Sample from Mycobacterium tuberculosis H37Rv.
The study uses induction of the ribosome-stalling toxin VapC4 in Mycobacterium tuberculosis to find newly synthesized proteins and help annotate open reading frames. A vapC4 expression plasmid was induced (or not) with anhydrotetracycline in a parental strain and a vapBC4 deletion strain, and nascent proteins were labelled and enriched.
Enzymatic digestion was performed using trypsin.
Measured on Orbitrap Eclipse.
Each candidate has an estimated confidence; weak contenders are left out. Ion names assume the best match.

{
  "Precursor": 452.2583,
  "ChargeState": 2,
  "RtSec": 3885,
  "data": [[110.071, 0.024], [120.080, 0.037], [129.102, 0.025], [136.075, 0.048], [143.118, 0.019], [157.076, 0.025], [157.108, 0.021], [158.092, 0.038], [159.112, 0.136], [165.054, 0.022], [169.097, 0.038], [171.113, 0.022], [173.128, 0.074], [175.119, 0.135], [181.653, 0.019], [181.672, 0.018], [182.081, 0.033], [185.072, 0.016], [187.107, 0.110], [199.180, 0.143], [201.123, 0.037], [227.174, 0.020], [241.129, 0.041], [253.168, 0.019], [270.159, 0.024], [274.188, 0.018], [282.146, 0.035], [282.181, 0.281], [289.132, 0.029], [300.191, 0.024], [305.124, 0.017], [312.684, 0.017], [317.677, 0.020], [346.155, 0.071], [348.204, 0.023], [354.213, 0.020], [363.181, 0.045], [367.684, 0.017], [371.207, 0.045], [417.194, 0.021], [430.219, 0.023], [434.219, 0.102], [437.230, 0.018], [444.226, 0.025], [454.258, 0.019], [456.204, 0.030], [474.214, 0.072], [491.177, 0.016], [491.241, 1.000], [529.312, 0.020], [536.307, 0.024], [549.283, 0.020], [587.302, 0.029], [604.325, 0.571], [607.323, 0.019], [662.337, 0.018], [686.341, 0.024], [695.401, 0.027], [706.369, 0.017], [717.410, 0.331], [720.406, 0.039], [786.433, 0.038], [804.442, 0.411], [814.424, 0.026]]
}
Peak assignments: 175.119 y1 +R, 363.181 y3 +GM, 434.219 y4 +A, 491.241 y5 +G, 604.325 y6 +I, 717.410 y7 +L, 804.442 y8 +S, 187.107 b2 +VS, 300.191 b3 +L, 157.108 y1-18, 158.092 y1-17, 289.132 y2-17, 346.155 y3-17, 417.194 y4-17, 474.214 y5-17, 587.302 y6-17, 786.433 y8-18, 169.097 b2-18, 282.181 b3-18, 159.112 a2, 143.118 internal-IG-28, 171.113 internal-IG, 173.128 internal-SL-28, 199.180 internal-LI-28, 201.123 internal-SL, 227.174 internal-LI
Suggested sequence: VSLIGAGMR
Estimated probability: 99%
Monoisotopic mass: 902.5008 Da
Precursor mass error: +1.4 ppm
Intensity explained: 80%
Bond coverage: 7 of 8
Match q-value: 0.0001
Measured neutral mass: 902.502 Da
Order not shown by the fragments: G7-M8